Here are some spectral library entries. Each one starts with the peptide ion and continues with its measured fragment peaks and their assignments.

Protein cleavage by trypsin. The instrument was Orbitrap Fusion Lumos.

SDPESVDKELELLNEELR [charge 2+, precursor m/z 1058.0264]
129.102: 14
169.133: 5
175.118: 23 [y1]
197.128: 8
199.107: 26 [internal PE-CO]
226.118: 9
227.102: 49 [internal PE]
244.093: 10 [internal NE]
244.129: 18 [internal DK]
288.203: 33 [y2]
296.124: 36 [internal PES-H2O]
300.118: 8 [b3]
310.214: 6
314.134: 47 [internal PES]
342.130: 8 [internal DPE]
367.197: 6
385.209: 11
391.233: 12
392.179: 10
395.192: 13
401.168: 5 [a4]
411.152: 8 [b4-H2O]
417.245: 14 [y3]
429.163: 16 [b4]
498.183: 9 [b5-H2O]
510.218: 8
516.194: 13 [b5]
528.227: 40 [internal PESVD]
546.283: 13 [y4]
555.240: 6
597.252: 18 [b6-H2O]
643.308: 6 [y5-NH3]
656.326: 9 [internal PESVDK]
660.330: 33 [y5]
693.382: 5 [y11^2+]
704.376: 5
750.900: 6 [y12^2+]
767.353: 15
773.413: 44 [y6]
785.371: 10
886.495: 66 [y7]
898.452: 8
939.487: 7
947.978: 5 [y16-H2O^2+]
957.002: 39 [y16^2+]
957.495: 77 [y16^2+ iso1]
987.426: 5 [b9]
1015.541: 69 [y8]
1028.539: 11
1049.515: 8 [precursor-NH3^2+]
1128.624: 99 [y9]
1239.645: 6 [y10-H2O]
1240.660: 8
1257.662: 100 [y10]
1259.682: 8
1367.667: 5
1368.714: 6
1385.759: 73 [y11]
1500.791: 91 [y12]
1599.849: 21 [y13]
1686.887: 30 [y14]
1687.858: 8
1895.974: 32 [y16-NH3]
2115.051: 85 [precursor]
Certainty: firm

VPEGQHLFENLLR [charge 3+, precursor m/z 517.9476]
101.070: 1 [immonium Q]
110.071: 7 [immonium H]
120.081: 3 [immonium F]
169.133: 4 [a2]
175.119: 8 [y1]
197.127: 2 [b2]
199.107: 6 [internal PE-CO]
227.102: 5 [internal PE]
233.164: 2
245.094: 2
251.149: 2 [internal HL]
257.123: 2
284.123: 2 [internal PEG]
288.202: 3 [y2]
301.149: 2
323.145: 2 [internal GQH]
373.192: 1
384.186: 2
401.286: 2 [y3]
405.194: 3
406.182: 1
412.181: 6 [internal PEGQ]
434.178: 2
436.229: 1 [internal GQHL]
452.184: 2 [internal EGQH]
473.257: 1
490.204: 2
511.250: 1 [b5]
515.328: 11 [y4]
521.246: 9
521.307: 7
531.230: 1
547.258: 1
549.240: 33 [internal PEGQH]
565.273: 2
583.286: 1
620.315: 1 [a6]
627.350: 1 [y5-NH3]
634.328: 5
644.372: 20 [y5]
648.307: 2
648.312: 3 [b6]
662.325: 15 [internal PEGQHL]
712.339: 2
717.878: 1 [y12-H2O^2+]
774.411: 2 [y6-NH3]
781.398: 2
791.439: 60 [y6]
809.392: 2
904.523: 26 [y7]
1036.508: 1
1041.580: 14 [y8]
1052.480: 3
1151.620: 2 [y9-H2O]
1191.621: 2
1209.638: 2 [y10-NH3]
1226.659: 22 [y10]
1320.672: 4
1337.691: 22 [y11-H2O]
1355.703: 28 [y11]
1365.688: 2
1416.734: 3
1435.736: 9 [y12-NH3]
1452.756: 100 [y12]
Certainty: firm

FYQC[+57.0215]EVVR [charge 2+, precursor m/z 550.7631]
101.071: 8 [immonium Q]
102.054: 2 [immonium E]
110.071: 2
120.081: 51 [immonium F]
129.065: 2
129.102: 6
130.086: 2
133.042: 3 [immonium C(cam)]
136.075: 55 [immonium Y]
147.112: 3
167.092: 2
175.118: 15 [y1]
181.097: 3
213.086: 2
234.144: 3
237.123: 2
239.112: 2
244.075: 2
272.071: 4
274.187: 10 [y2]
275.102: 2
283.143: 64 [a2]
288.144: 6
292.128: 8 [internal YQ]
307.142: 5
311.139: 9 [b2]
323.179: 3
373.255: 10 [y3]
381.216: 4
389.148: 2 [internal C[+57.0215]EV]
395.695: 2 [y6^2+]
401.112: 5
439.194: 2 [b3]
467.170: 7
468.714: 2 [y7-NH3^2+]
477.227: 3 [y7^2+]
487.756: 2
492.245: 2
500.178: 3
502.297: 16 [y4]
510.255: 3
513.276: 3
517.203: 2 [internal QC[+57.0215]EV]
581.292: 3
597.290: 4
614.327: 6
630.235: 8
642.319: 19
645.301: 2 [y5-NH3]
662.327: 68 [y5]
675.318: 2
691.305: 3
693.325: 2
744.354: 3
755.405: 2
772.376: 35 [y6-H2O]
773.362: 32 [y6-NH3]
790.386: 100 [y6]
793.298: 6
838.433: 2
842.401: 2
858.404: 3
894.343: 5
953.448: 27 [y7]
Certainty: firm

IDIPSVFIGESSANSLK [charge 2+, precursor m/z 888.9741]
120.080: 10 [immonium F]
129.102: 12 [y1-H2O]
130.065: 4
130.086: 6 [y1-NH3]
136.075: 8
147.113: 21 [y1]
155.082: 5
157.097: 7 [internal PS-CO]
167.082: 15 [internal PS-H2O]
185.092: 21 [internal PS]
201.123: 11 [a2]
229.118: 24 [b2]
256.166: 4
260.197: 4 [y2]
266.149: 37 [internal PSV-H2O]
284.160: 32 [internal PSV]
310.176: 16
323.160: 8
326.172: 5 [internal DIP]
334.174: 8 [internal SVF]
342.202: 4 [b3]
347.230: 6 [y3]
381.216: 19
392.181: 23
403.234: 15
410.191: 20
413.215: 7
429.244: 4
431.227: 24 [internal PSVF]
461.272: 9 [y4]
463.255: 6
480.282: 5
491.250: 28
494.261: 12 [y10-H2O^2+]
509.261: 13
512.271: 6
516.316: 6
532.310: 10 [y5]
544.311: 6 [internal PSVFI]
567.309: 5
580.297: 10
617.358: 4
619.340: 10 [y6]
659.336: 4
677.397: 5
706.372: 23 [y7]
718.362: 4
718.872: 5
775.416: 6
776.461: 10
812.241: 7
835.415: 8 [y8]
875.412: 6 [y9-NH3]
892.435: 100 [y9]
989.493: 4
993.489: 5
1005.517: 51 [y10]
1012.328: 4
1094.552: 6
1152.589: 72 [y11]
1251.657: 13 [y12]
1338.682: 17 [y13]
1435.735: 12 [y14]
1436.751: 18
Certainty: firm